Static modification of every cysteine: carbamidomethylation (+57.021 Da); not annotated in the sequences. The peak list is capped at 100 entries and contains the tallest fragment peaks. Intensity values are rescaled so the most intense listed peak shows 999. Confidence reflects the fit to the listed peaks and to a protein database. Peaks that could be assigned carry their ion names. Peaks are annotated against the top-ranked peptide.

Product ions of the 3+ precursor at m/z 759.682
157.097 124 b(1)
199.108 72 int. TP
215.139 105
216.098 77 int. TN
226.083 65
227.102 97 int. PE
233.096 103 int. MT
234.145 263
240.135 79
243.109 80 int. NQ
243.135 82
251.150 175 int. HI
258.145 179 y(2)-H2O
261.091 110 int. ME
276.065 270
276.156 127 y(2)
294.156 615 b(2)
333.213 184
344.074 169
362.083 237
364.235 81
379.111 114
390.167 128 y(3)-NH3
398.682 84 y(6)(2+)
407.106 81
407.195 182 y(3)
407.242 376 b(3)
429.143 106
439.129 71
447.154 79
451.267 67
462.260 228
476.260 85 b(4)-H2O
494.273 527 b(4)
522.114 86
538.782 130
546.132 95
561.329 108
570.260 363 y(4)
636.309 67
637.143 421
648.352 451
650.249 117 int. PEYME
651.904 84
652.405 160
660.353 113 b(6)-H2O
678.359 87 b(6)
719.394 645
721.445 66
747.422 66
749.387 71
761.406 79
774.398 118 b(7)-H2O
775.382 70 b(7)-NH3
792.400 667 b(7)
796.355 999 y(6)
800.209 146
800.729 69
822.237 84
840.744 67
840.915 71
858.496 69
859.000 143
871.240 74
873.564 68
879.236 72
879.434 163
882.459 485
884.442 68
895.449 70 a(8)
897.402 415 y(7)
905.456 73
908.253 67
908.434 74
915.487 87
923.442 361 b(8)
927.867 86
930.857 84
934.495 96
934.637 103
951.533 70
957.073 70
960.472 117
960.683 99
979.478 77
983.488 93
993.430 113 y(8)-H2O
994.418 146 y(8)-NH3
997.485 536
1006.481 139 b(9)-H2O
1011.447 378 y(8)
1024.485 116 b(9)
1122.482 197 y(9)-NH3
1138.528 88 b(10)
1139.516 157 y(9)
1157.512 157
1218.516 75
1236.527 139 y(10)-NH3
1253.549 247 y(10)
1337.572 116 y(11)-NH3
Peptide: [Carbamyl]-LHISPSNMTNQNTPEYMEK
Reliability: 99%
Alternatives: none found
Molecular formula: C95H149N27O34S2
Monoisotopic mass: 2276.0202 Da
Explained intensity: 50%
Backbone bonds with an ion: 15 of 18
Protein match: Histone deacetylase 2 (HDAC2, Q92769)
Measured neutral mass: 2276.024 Da
Stretches of unproven order: P5-S6, P14-E15, E18-K19

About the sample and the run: The sample is from Homo sapiens. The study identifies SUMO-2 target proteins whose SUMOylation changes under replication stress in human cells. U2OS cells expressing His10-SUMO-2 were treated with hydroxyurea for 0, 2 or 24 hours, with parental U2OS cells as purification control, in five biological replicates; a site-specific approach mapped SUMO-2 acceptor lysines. Sample conditions: strain: U2OS; treatment: hydroxyurea; time: 24 h; extract: His10-SUMO-2 conjugate purification (denaturing). Digested with trypsin. Acquired with HCD fragmentation.